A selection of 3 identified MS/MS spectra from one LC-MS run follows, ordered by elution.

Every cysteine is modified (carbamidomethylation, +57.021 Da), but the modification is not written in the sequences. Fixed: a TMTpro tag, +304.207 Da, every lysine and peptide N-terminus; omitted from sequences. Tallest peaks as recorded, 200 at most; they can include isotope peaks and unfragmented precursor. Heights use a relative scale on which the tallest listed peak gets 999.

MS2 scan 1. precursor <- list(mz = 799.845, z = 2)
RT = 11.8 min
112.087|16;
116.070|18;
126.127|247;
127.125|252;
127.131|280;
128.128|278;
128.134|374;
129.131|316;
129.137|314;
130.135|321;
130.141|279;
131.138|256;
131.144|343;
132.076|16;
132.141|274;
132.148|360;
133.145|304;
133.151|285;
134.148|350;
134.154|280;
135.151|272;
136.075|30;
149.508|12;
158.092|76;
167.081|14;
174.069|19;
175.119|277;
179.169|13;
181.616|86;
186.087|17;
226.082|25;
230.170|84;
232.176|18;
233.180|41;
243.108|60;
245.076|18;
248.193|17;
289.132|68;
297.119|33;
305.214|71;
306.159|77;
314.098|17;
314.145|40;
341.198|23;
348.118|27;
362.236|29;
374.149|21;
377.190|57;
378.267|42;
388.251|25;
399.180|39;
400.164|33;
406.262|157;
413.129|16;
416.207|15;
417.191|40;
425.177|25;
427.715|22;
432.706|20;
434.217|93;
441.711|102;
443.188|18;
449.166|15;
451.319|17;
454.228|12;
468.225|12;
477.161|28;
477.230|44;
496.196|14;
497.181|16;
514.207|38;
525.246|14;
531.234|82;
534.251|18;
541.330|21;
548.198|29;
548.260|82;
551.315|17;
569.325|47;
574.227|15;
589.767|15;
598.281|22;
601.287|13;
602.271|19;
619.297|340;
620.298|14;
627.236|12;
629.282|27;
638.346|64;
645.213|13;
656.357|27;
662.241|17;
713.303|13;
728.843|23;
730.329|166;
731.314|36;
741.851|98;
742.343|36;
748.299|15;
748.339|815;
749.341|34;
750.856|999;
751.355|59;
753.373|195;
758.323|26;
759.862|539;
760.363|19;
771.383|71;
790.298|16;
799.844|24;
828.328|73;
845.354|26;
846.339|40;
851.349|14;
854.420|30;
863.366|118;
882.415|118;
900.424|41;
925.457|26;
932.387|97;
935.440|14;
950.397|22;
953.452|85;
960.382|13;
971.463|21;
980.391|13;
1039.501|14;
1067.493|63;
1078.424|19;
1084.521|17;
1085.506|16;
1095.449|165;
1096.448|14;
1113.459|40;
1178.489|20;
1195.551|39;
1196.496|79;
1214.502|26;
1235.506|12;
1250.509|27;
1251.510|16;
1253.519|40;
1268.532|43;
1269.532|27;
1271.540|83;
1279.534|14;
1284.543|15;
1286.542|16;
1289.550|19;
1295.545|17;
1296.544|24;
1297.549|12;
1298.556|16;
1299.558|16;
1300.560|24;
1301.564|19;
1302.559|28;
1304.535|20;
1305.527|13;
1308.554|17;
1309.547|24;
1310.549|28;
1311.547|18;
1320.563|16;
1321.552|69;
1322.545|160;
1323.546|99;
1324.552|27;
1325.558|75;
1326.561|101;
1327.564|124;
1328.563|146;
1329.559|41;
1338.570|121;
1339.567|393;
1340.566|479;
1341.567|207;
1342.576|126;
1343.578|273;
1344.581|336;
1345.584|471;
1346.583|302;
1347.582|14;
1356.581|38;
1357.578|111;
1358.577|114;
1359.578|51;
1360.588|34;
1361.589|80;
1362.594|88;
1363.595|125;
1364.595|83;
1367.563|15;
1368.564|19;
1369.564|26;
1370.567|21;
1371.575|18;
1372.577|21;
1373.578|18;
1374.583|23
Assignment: TYS(ph)DEANQMR - high
Peaks accounted for: 112.087 imm R-NH3, 126.127 tag reporter, 127.125 tag reporter, 127.131 tag reporter, 128.128 tag reporter, 128.134 tag reporter, 129.131 tag reporter, 129.137 tag reporter, 130.135 tag reporter, 130.141 tag reporter, 131.138 tag reporter, 131.144 tag reporter, 132.141 tag reporter, 132.148 tag reporter, 133.145 tag reporter, 133.151 tag reporter, 134.148 tag reporter, 134.154 tag reporter, 135.151 tag reporter, 136.075 imm Y, 158.092 y1-NH3, 175.119 y1, 186.087 int AN, 243.108 int NQ, 245.076 int DE, 289.132 y2-NH3, 305.214 tag ion, 306.159 y2, 314.145 int ANQ, 374.149 int NQM, 378.267 a1, 406.262 b1, 416.207 y3-H2O, 417.191 y3-NH3, 434.217 y3, 443.188 int EANQ, 531.234 y4-NH3, 541.330 a2, 548.260 y4, 551.315 b2-H2O, 569.325 b2, 602.271 y5-NH3, 619.297 y5, 620.298 y5 isotope, 638.346 b3-H3PO4, 730.329 y6-H2O, 731.314 y6-NH3, 748.339 y6, 749.341 y6 isotope, 750.856 precursor-H3PO4++, 751.355 precursor-H3PO4++ isotope, 753.373 b4-H3PO4, 799.844 precursor++, 845.354 y7-H2O, 846.339 y7-NH3, 851.349 b4, 863.366 y7, 882.415 b5-H3PO4, 932.387 y8-H3PO4, 953.452 b6-H3PO4, 980.391 b5, 1067.493 b7-H3PO4, 1095.449 y9-H3PO4, 1096.448 y9-H3PO4 isotope, 1195.551 b8-H3PO4

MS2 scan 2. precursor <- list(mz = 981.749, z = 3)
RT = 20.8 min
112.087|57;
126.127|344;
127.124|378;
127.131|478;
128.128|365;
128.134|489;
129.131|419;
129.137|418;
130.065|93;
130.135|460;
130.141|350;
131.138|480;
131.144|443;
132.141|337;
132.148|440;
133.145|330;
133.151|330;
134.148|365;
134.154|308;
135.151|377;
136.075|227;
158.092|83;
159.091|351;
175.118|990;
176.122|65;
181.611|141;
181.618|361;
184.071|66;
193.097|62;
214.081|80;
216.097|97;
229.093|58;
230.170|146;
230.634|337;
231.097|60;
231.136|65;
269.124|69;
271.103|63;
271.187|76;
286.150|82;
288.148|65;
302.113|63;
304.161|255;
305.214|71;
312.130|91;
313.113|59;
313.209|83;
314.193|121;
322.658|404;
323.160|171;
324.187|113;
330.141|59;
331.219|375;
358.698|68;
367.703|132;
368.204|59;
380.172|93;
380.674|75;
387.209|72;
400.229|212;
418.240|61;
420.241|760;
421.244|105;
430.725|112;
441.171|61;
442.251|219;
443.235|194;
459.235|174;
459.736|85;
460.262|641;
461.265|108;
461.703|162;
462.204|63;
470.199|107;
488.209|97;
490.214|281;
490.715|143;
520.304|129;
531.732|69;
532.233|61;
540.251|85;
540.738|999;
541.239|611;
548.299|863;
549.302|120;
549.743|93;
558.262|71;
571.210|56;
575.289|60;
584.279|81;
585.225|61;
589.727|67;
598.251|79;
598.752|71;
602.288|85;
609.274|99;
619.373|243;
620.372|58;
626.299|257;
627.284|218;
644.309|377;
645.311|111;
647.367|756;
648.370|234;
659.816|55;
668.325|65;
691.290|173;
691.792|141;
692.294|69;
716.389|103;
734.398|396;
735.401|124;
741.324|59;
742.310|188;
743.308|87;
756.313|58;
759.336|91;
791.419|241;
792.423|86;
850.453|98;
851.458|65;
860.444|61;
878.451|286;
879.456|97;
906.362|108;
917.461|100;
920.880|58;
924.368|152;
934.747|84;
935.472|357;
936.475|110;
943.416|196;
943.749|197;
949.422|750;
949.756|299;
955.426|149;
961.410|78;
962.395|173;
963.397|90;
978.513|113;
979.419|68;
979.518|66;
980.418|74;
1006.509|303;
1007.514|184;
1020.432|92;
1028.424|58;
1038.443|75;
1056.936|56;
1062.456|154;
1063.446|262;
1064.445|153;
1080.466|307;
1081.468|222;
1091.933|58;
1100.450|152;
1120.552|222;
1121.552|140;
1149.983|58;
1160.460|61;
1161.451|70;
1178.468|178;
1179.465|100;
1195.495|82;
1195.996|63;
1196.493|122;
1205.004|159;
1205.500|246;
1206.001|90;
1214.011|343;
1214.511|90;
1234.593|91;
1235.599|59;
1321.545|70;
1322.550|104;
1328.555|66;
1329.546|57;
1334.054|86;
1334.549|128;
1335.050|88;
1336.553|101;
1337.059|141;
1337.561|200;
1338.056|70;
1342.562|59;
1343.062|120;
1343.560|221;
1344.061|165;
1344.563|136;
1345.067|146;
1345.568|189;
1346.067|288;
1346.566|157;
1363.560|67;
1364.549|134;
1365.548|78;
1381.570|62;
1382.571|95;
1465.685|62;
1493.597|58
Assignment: DQVSGSGANNTEWDTGYDS(ph)DERR - high
Peaks accounted for: 112.087 imm R-NH3, 126.127 tag reporter, 127.124 tag reporter, 127.131 tag reporter, 128.128 tag reporter, 128.134 tag reporter, 129.131 tag reporter, 129.137 tag reporter, 130.135 tag reporter, 130.141 tag reporter, 131.138 tag reporter, 131.144 tag reporter, 132.141 tag reporter, 132.148 tag reporter, 133.145 tag reporter, 133.151 tag reporter, 134.148 tag reporter, 134.154 tag reporter, 135.151 tag reporter, 136.075 imm Y, 158.092 y1-NH3, 159.091 imm W, 175.118 y1, 176.122 y1 isotope, 216.097 int NT, 229.093 int NN, 230.634 y3++, 231.097 int TE, 231.136 y3++ isotope, 286.150 int ER, 288.148 y4++, 302.113 int WD, 305.214 tag ion, 312.130 int NNT-H2O, 313.209 y2-H2O, 314.193 y2-NH3, 322.658 y5-H3PO4++, 323.160 y5-H3PO4++ isotope, 330.141 int NNT, 331.219 y2, 380.172 y6-H3PO4++, 380.674 y6-H3PO4++ isotope, 420.241 b1, 421.244 b1 isotope, 442.251 y3-H2O, 443.235 y3-NH3, 460.262 y3, 461.265 y3 isotope, 461.703 y7-H3PO4++, 462.204 y7-H3PO4++ isotope, 490.214 y8-H3PO4++, 490.715 y8-H3PO4++ isotope, 520.304 a2, 540.738 y9-H3PO4++, 541.239 y9-H3PO4++ isotope, 548.299 b2, 549.302 b2 isotope, 558.262 y4-NH3, 575.289 y4, 589.727 y9++, 598.251 y10-H3PO4++, 598.752 y10-H3PO4++ isotope, 619.373 a3, 620.372 a3 isotope, 644.309 y5-H3PO4, 645.311 y5-H3PO4 isotope, 647.367 b3, 648.370 b3 isotope, 691.290 y11-H3PO4++, 691.792 y11-H3PO4++ isotope, 692.294 y11-H3PO4++ 2nd isotope, 716.389 b4-H2O, 734.398 b4, 735.401 b4 isotope, 759.336 y6-H3PO4, 791.419 b5, 792.423 b5 isotope, 850.453 a6, 851.458 a6 isotope, 860.444 b6-H2O, 878.451 b6, 879.456 b6 isotope, 917.461 b7-H2O, 935.472 b7, 936.475 b7 isotope, 978.513 a8, 979.419 y8-H3PO4, 979.518 a8 isotope, 980.418 y8-H3PO4 isotope, 1006.509 b8, 1007.514 b8 isotope, 1080.466 y9-H3PO4, 1081.468 y9-H3PO4 isotope, 1120.552 b9, 1121.552 b9 isotope, 1195.495 y10-H3PO4, 1234.593 b10, 1235.599 b10 isotope, 1381.570 y11-H3PO4, 1382.571 y11-H3PO4 isotope

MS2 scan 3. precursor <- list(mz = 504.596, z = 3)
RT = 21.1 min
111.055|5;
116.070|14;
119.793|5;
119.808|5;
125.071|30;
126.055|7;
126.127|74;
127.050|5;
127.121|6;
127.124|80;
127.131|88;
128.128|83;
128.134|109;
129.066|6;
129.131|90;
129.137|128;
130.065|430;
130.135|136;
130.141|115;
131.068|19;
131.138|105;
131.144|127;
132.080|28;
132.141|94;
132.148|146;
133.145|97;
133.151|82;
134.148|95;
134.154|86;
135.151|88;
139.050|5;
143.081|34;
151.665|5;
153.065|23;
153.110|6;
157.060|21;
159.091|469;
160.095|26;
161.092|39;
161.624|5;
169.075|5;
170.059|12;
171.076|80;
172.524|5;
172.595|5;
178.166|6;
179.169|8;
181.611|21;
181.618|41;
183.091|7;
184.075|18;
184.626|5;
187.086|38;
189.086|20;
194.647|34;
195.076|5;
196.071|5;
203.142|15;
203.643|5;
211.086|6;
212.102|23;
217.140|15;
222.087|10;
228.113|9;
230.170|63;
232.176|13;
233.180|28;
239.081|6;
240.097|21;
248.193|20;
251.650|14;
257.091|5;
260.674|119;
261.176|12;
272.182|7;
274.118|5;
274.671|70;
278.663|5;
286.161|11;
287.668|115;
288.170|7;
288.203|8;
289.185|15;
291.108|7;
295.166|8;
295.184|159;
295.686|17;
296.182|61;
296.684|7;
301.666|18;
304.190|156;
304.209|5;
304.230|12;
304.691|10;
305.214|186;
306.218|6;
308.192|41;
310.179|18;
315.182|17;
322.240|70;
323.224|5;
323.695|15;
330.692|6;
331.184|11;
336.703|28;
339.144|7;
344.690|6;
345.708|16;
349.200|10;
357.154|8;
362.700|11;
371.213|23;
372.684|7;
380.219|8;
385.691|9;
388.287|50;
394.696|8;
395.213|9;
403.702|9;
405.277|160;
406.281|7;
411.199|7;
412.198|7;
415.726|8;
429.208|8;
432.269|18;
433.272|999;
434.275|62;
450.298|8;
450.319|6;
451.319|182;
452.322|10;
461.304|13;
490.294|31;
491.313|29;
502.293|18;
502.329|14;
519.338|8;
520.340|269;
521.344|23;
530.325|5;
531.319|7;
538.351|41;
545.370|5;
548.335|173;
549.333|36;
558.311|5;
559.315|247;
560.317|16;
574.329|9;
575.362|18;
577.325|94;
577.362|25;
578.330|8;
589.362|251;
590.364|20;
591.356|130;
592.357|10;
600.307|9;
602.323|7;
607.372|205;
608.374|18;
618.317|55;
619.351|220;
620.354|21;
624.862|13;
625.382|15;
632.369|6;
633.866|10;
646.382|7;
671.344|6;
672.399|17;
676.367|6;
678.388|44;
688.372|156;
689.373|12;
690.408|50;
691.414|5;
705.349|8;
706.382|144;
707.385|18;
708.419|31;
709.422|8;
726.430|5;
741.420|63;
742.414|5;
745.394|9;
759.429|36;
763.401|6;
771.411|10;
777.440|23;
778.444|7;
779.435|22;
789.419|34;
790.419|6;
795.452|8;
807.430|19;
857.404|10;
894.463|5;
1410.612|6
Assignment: QWSTSS(ph)K - fairly high
Peaks accounted for: 126.127 tag reporter, 127.121 tag reporter, 127.124 tag reporter, 127.131 tag reporter, 128.128 tag reporter, 128.134 tag reporter, 129.131 tag reporter, 129.137 tag reporter, 130.135 tag reporter, 130.141 tag reporter, 131.138 tag reporter, 131.144 tag reporter, 132.141 tag reporter, 132.148 tag reporter, 133.145 tag reporter, 133.151 tag reporter, 134.148 tag reporter, 134.154 tag reporter, 135.151 tag reporter, 159.091 imm W, 160.095 imm W isotope, 161.092 int ST-CO, 171.076 int ST-H2O, 189.086 int ST, 260.674 y2-H3PO4++, 261.176 y2-H3PO4++ isotope, 274.118 int WS, 304.190 y3-H3PO4++, 304.691 y3-H3PO4++ isotope, 305.214 tag ion, 306.218 tag ion isotope, 394.696 y4-H2O++, 403.702 y4++, 405.277 a1, 406.281 a1 isotope, 433.272 b1, 434.275 b1 isotope, 451.319 y1, 452.322 y1 isotope, 520.340 y2-H3PO4, 521.344 y2-H3PO4 isotope, 591.356 a2, 592.357 a2 isotope, 600.307 y2-H2O, 602.323 b2-NH3, 607.372 y3-H3PO4, 608.374 y3-H3PO4 isotope, 618.317 y2, 619.351 b2, 620.354 b2 isotope, 678.388 a3, 688.372 b3-H2O, 689.373 b3-H2O isotope, 705.349 y3, 706.382 b3, 707.385 b3 isotope, 708.419 y4-H3PO4, 709.422 y4-H3PO4 isotope, 779.435 a4, 789.419 b4-H2O, 790.419 b4-H2O isotope, 795.452 y5-H3PO4, 807.430 b4, 894.463 b5

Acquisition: In terms of species, the sample is from Homo sapiens. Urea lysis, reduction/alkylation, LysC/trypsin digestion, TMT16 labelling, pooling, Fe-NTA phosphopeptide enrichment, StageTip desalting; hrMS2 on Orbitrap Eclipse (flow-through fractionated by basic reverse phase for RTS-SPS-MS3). Recorded for this sample: strain: RPE1; material: cells; tmt mix: wild type and Cdh1 mutant, barasertib and untreated. Proteolytic enzyme: trypsin. Data were collected with HCD fragmentation on Orbitrap Eclipse.